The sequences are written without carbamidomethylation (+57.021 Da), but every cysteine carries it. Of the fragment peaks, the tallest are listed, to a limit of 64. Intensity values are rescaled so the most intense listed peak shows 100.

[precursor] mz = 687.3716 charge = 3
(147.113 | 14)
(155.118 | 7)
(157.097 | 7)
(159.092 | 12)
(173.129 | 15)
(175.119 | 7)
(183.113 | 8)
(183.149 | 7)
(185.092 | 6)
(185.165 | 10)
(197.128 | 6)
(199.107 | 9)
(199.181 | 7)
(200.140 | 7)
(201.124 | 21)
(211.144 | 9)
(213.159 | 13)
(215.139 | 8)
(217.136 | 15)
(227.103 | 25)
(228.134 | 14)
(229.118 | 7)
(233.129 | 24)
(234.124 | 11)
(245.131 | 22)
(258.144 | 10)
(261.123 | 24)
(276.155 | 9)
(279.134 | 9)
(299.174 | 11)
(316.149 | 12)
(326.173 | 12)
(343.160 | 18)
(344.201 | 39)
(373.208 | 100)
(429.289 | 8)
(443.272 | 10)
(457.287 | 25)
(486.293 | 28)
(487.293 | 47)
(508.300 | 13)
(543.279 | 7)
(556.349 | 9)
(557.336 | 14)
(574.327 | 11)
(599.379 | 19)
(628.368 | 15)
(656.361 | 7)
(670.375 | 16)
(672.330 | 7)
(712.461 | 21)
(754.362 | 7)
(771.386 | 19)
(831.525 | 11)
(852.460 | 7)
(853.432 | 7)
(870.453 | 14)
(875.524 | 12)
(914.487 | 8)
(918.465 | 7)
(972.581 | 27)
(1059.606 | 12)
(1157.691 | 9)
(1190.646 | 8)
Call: VTDINLDVMSPYILIPEK
Conf.: 99%
Modified residues: none; Share of listed intensity explained: 63%; Bond coverage: 15 of 17; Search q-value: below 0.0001; Protein's organism: Nematostella vectensis; Order taken from the database: V1-T2, I4-N5
Explained peaks:
147.113: y1
157.097: internal SP-CO
173.129: a2
183.113: b2-H2O
183.149: internal IP-CO
185.092: internal SP
199.107: internal PE-CO
200.140: internal IN-CO
201.124: b2
211.144: internal IP
227.103: internal PE
228.134: internal IN
229.118: internal DI
233.129: internal PY-CO
258.144: y2-H2O
261.123: internal PY
276.155: y2
316.149: b3
343.160: internal DIN
373.208: y3
486.293: y4
487.293: internal PYIL
543.279: b5
599.379: y5
628.368: a6
656.361: b6
712.461: y6
754.362: b7-NH3
771.386: b7
853.432: b8-NH3
870.453: b8
875.524: y7
972.581: y8
1059.606: y9
1190.646: y10

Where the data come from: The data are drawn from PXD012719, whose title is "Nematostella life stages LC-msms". Sample: Nematostella vectensis. Eggs dejellied with cysteine; lysis in 8 M urea/ammonium bicarbonate, DTT/iodoacetamide, trypsin digestion, C18 StageTip desalting; nanoUHPLC 180-min gradient on 50 cm PepMap C18, Q Exactive Plus, data-dependent top-15 HCD. The sample was digested using trypsin. Ion dissociation was performed by HCD.